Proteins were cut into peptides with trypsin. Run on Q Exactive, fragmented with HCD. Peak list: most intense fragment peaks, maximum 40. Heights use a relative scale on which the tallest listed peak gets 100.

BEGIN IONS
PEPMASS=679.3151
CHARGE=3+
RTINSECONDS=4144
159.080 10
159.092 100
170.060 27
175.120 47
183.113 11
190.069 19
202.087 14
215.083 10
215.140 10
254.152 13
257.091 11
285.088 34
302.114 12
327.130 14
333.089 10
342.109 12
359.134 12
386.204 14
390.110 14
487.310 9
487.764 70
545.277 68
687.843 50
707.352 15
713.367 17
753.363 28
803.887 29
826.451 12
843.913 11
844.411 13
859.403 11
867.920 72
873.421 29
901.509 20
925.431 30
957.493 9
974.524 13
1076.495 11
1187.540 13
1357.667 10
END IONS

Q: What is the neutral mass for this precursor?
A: 2034.923 Da, from (m/z − 1.00728) × 3.

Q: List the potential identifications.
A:
1. WDGATMGLDDMINEGVRR (prob. 0.99)

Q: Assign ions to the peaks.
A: 159.092: W immonium, 867.920: y16++, 487.764: y8++, 545.277: y9++, 687.843: y12++, 175.120: y1, 925.431: y17++, 803.887: y14++, 753.363: y13++, 713.367: y6-NH3, 974.524: y8, 1187.540: y10-NH3, 359.134: b3, 302.114: b2, 826.451: y7-NH3, 859.403: y16-NH3++, 487.310: y4, 957.493: y8-NH3

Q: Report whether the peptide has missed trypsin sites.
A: Number missed: 1, directly after R17.

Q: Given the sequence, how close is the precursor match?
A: Error -0.8 ppm vs. calculated m/z 679.3157.